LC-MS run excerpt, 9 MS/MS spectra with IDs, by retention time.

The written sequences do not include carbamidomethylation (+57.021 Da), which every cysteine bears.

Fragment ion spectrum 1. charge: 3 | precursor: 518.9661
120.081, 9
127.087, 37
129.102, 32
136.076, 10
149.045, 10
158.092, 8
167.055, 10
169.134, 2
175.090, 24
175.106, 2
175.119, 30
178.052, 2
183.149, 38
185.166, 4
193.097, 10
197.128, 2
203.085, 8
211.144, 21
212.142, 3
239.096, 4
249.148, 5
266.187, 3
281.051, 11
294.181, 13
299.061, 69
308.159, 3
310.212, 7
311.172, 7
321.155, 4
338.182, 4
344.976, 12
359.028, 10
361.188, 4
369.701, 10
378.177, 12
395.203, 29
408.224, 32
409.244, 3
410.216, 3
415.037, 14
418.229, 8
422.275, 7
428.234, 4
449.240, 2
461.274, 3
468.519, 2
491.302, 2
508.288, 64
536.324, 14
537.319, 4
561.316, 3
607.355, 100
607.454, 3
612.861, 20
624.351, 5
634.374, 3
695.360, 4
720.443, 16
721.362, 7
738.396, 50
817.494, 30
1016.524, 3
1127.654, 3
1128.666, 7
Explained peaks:
ion	m/z
immonium Y	136.076
y1-17	158.092
internal PV-28	169.134
a2	175.090
y1	175.119
internal PL-28	183.149
internal PV	197.128
b2	203.085
internal PL	211.144
internal PPV	294.181
internal PLV	310.212
internal PVN	311.172
y2-17	321.155
y2	338.182
b7-17^2	361.188
b7^2	369.701
y3-17	378.177
y3	395.203
internal PPVN	408.224
b8^2	418.229
internal KPPV	422.275
b4	428.234
y4	508.288
y5	607.355
y11^2	612.861
b6	624.351
y6	720.443
b7-17	721.362
b7	738.396
y7	817.494
y10	1127.654
Candidates:
* AMKPPVNPLVIGYR [very strong]
Protein's organism: Mycobacterium tuberculosis | Order not fixed by the main ion series: A1-M2, P5-V6

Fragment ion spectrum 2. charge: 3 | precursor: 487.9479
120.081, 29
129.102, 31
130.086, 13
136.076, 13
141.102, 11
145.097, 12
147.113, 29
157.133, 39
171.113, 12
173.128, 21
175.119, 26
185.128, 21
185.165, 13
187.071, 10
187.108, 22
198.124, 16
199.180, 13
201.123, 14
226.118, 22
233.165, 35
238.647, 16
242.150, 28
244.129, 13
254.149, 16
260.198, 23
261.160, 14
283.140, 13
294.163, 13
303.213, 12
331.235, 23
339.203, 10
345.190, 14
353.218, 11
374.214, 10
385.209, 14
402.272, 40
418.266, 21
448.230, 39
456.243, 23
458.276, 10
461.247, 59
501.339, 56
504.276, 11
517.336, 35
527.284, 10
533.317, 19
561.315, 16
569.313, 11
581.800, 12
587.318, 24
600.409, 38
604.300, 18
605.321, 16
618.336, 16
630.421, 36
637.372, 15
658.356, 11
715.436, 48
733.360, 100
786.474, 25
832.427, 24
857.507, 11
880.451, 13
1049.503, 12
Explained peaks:
ion	m/z
immonium F	120.081
y1-18	129.102
y1-17	130.086
y1	147.113
internal GSV-18	226.118
a2	233.165
internal VAA	242.150
internal GSV	244.129
y2	260.198
b2	261.160
y3	331.235
internal ADVV	385.209
y4	402.272
y5	501.339
b5	504.276
b6-18	587.318
y6	600.409
b6	605.321
b7-18	658.356
y7	715.436
y8	786.474
y9	857.507
Candidates:
* LFGSVTAADVVAAIK [very strong]
Protein's organism: Mycobacterium tuberculosis | Order not fixed by the main ion series: L1-F2, G3-V5

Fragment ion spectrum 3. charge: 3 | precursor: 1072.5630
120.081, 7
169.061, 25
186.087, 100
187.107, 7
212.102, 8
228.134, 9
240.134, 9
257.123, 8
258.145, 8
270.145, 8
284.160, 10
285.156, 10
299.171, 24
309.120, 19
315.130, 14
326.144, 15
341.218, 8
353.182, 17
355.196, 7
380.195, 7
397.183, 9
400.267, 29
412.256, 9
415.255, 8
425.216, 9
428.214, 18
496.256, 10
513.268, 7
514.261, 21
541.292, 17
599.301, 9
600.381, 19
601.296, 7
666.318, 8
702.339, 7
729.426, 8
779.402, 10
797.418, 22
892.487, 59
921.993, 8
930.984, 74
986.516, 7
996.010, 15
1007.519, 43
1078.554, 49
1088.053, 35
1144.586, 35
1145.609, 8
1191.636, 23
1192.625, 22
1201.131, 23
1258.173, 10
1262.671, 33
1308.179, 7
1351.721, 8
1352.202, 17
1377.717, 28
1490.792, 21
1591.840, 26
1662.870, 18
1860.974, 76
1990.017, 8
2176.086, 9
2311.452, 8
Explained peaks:
ion	m/z
b2-17	169.061
b2	186.087
internal VS	187.107
internal QV	228.134
internal VSA-18	240.134
internal VSA	258.145
internal PTA	270.145
b3	285.156
internal INA	299.171
internal NAE	315.130
internal LIN	341.218
y3	400.267
internal LINA	412.256
internal STIL	415.255
b5-18	425.216
internal INAE	428.214
b6-18	496.256
b6	514.261
internal PTATLD	599.301
y5	600.381
b7	601.296
b8	702.339
y6	729.426
b9-18	797.418
y7	892.487
y17-18^2	921.993
y17^2	930.984
y18-18^2	986.516
y8	1007.519
y9	1078.554
y20^2	1088.053
y21^2	1144.586
y10	1191.636
y22-17^2	1192.625
y22^2	1201.131
y11	1262.671
y25^2	1351.721
y25^2 M+1	1352.202
y12	1377.717
y13	1490.792
y14	1591.840
y15	1662.870
y17	1860.974
y18	1990.017
Candidates:
* GQVSAASTILINAEPTATLDALADYETVRPK [very strong]
Protein's organism: Mycobacterium tuberculosis | Order not fixed by the main ion series: G1-Q2, S4-A6, N12-A13, P15-T16, T27-V28, R29-K31

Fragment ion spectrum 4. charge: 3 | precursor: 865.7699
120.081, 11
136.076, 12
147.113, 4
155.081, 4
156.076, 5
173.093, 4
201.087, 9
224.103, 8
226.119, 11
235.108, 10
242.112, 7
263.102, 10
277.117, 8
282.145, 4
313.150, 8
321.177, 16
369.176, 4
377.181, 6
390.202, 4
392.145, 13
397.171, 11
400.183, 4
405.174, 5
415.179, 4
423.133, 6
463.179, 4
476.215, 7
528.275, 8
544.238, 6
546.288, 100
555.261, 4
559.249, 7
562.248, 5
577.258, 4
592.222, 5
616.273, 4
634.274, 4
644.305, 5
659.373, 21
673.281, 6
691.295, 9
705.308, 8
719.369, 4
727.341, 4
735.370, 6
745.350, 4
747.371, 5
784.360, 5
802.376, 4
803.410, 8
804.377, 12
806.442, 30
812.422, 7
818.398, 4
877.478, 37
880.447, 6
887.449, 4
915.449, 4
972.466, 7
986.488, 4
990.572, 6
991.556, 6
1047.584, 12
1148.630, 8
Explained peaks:
ion	m/z
immonium F	120.081
immonium Y	136.076
y1	147.113
internal PG	155.081
a2	173.093
b2	201.087
internal PGS-18	224.103
internal PQ	226.119
internal YA	235.108
internal PGS	242.112
internal DF	263.102
internal FE	277.117
b3-18	282.145
internal PQS	313.150
y3	321.177
internal FEL	390.202
internal DFE	392.145
b4-18	397.171
internal PQSS	400.183
internal PGSY	405.174
b4	415.179
internal PGSYA	476.215
y5-18	528.275
b5-18	544.238
y5	546.288
b5	562.248
internal PGSYAT	577.258
y6	659.373
b6-18	673.281
b6	691.295
y16-18^2	803.410
b7	804.377
y7	806.442
y16^2	812.422
y8	877.478
b9	972.466
y10	1047.584
y11	1148.630
Candidates:
* EAVDFELPAPGSYATGIAFLPQSSK [very strong]
Protein's organism: Mycobacterium tuberculosis | Order not fixed by the main ion series: E1-A2, V3-D4, P8-A9, P10-A14, G16-I17, P21-Q22

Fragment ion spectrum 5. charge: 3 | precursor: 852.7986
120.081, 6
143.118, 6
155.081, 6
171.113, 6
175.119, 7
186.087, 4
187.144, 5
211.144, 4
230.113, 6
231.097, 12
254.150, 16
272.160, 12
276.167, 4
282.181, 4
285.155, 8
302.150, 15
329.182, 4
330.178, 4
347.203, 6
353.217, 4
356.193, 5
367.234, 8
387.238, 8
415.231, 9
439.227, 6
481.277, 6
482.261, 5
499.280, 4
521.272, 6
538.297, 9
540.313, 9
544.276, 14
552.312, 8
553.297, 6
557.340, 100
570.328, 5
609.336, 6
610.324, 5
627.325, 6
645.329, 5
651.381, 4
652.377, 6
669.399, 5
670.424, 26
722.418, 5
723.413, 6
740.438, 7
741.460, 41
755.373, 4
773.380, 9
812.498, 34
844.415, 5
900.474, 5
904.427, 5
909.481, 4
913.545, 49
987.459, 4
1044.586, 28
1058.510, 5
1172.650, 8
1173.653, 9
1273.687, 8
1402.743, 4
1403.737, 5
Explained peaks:
ion	m/z
immonium F	120.081
a2	143.118
internal PG	155.081
b2	171.113
y1	175.119
internal NA	186.087
internal IP	211.144
internal TQ	230.113
internal ET	231.097
b3-18	254.150
b3	272.160
y2	276.167
internal AIP	282.181
internal NAV	285.155
internal PGF	302.150
internal TIN	329.182
y3-17	330.178
y3	347.203
internal AAIP	353.217
internal NAVA	356.193
b4-18	367.234
internal PGFI	415.231
b5-18	481.277
b5-17	482.261
y5-17	540.313
internal PGFIE	544.276
b6-18	552.312
b6-17	553.297
y5	557.340
b6	570.328
internal PGFIET	645.329
b7-18	651.381
b7	669.399
y6	670.424
b8-18	722.418
y7	741.460
y8	812.498
y17-17^2	900.474
y9	913.545
y10	1044.586
y11	1172.650
y11 M+1	1173.653
y12	1273.687
y13	1402.743
y13 M+1	1403.737
Candidates:
* GITINAVAPGFIETQMTAAIPLATR [very strong]
Protein's organism: Mycobacterium tuberculosis | Order not fixed by the main ion series: G1-I2, I4-A6, A8-I12, P21-L22

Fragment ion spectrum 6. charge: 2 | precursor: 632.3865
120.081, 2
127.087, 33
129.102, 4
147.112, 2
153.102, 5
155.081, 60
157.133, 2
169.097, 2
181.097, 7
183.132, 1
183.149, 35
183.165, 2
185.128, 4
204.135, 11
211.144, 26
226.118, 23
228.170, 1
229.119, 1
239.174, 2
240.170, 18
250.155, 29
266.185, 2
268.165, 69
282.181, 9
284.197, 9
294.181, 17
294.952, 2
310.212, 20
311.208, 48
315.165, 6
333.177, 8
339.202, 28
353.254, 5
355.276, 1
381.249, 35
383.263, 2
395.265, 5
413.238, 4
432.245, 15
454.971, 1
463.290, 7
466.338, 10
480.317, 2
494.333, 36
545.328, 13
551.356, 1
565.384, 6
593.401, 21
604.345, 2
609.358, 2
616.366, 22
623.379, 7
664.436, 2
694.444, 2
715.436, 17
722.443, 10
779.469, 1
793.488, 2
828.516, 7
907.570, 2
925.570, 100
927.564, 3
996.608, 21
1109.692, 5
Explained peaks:
ion	m/z
a2	127.087
y1-18	129.102
y1	147.112
b2	155.081
internal LA-28	157.133
internal AP	169.097
internal PL-28	183.149
internal LA	185.128
y2	204.135
internal PL	211.144
internal VE	229.119
a3	240.170
b3-18	250.155
b3	268.165
internal PLA	282.181
internal LVA	284.197
internal PLV	310.212
a4	311.208
y3-18	315.165
y3	333.177
b4	339.202
internal APLV	381.249
internal VALV	383.263
internal LAPL	395.265
internal ALVE	413.238
y4	432.245
y9^2	463.290
internal PLVAL	494.333
y5	545.328
internal PLVALV	593.401
y6	616.366
p-18^2	623.379
y7	715.436
y8	828.516
y9	925.570
y10	996.608
y11	1109.692
Candidates:
* GPLAPLVALVEGK [very strong]
Order not fixed by the main ion series: G1-P2

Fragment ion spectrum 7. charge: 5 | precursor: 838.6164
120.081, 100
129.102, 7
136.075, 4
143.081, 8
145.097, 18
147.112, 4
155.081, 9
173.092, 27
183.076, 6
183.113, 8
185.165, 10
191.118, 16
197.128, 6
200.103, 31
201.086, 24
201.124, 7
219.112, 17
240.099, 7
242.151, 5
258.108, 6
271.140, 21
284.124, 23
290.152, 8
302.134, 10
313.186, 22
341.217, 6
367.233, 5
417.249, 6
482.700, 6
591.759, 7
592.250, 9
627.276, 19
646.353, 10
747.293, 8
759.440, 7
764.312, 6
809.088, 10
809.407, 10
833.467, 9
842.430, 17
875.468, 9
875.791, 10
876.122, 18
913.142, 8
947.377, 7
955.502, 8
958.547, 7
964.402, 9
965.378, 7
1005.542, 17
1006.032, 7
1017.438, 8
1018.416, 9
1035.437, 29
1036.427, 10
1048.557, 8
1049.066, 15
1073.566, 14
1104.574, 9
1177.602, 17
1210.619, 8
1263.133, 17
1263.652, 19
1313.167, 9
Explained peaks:
ion	m/z
immonium F	120.081
y1-18	129.102
immonium Y	136.075
internal AA	143.081
a2	145.097
y1	147.112
b2-18	155.081
b2	173.092
internal AE-18	183.076
internal AF-28	191.118
internal AQ	200.103
internal AE	201.086
y2-17	201.124
internal AF	219.112
internal EQ-18	240.099
internal QL	242.151
internal EQ	258.108
internal AAQ	271.140
b3-18	284.124
internal AFA	290.152
b3	302.134
internal AQL	313.186
internal QLV	341.217
y4	417.249
y7	646.353
b7-17	747.293
y8	759.440
b7	764.312
y16^2	833.467
y24^3	842.430
y25^3	875.468
y25^3 M+1	875.791
y25^3 M+2	876.122
y26^3	913.142
b9-17	947.377
y18^2	955.502
y10	958.547
b9	964.402
b10-18	1017.438
b10-17	1018.416
b10	1035.437
b10 M+1	1036.427
y20^2	1048.557
y20^2 M+1	1049.066
y11	1073.566
y12	1210.619
y24^2	1263.133
y24^2 M+1	1263.652
Candidates:
* ATEYNNAAEAFAAQLVTAEQSVEDLKTLHDQALSAAAQAK [strong]
Protein's organism: Mycobacterium tuberculosis | Order not fixed by the main ion series: A1-T2, Y4-A7, A8-E9, F11-Q14, T17-Q20, S21-V22, E23-D24, L25-L28, Q31-A32, S34-A36, A37-A39

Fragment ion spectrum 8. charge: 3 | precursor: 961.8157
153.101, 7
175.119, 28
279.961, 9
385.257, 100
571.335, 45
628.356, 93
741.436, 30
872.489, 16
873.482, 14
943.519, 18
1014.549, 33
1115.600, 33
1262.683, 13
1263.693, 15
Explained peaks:
ion	m/z
y1	175.119
y3	385.257
y4	571.335
y5	628.356
y6	741.436
y7	872.489
y7 M+1	873.482
y8	943.519
y9	1014.549
y10	1115.600
Candidates:
* IAHNAGAVEVQTATEEFTAAMLGWPLR [strong]
Order not fixed by the main ion series: I1-F17, P25-L26

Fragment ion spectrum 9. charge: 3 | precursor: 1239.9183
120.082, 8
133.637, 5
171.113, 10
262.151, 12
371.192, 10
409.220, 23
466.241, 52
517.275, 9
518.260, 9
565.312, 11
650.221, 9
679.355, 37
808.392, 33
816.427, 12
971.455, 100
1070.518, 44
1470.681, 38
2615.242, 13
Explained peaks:
ion	m/z
immonium F	120.082
b2	171.113
y2	262.151
b4	371.192
y3	409.220
y4	466.241
b5	518.260
y5	565.312
y6	679.355
y7	808.392
b8	816.427
y8	971.455
y9	1070.518
y13	1470.681
Candidates:
* AVEAFLNALQNEDFDTVDAALGDDLVYENVGFSR [strong]
Protein's organism: Mycobacterium tuberculosis | Order not fixed by the main ion series: A1-V2, E3-A4, L6-A8, L9-L21, G22-L25, S33-R34

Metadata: Sampled organism(s): Mycobacterium tuberculosis TBR27. Membrane domains of Mycobacterium tuberculosis were separated by sucrose density gradient into the inner membrane domain (IMD) and the conventional plasma membrane-cell wall fraction (PM-CW). Proteomes were compared in biological triplicates. A separate IP experiment used PyrD-HA to purify IMD vesicles, with wild-type as negative control. The sample: material: inner membrane domain fraction; medium: Middlebrook 7H9 with OADC. Digestion protease: trypsin. The measurements were made on Q Exactive.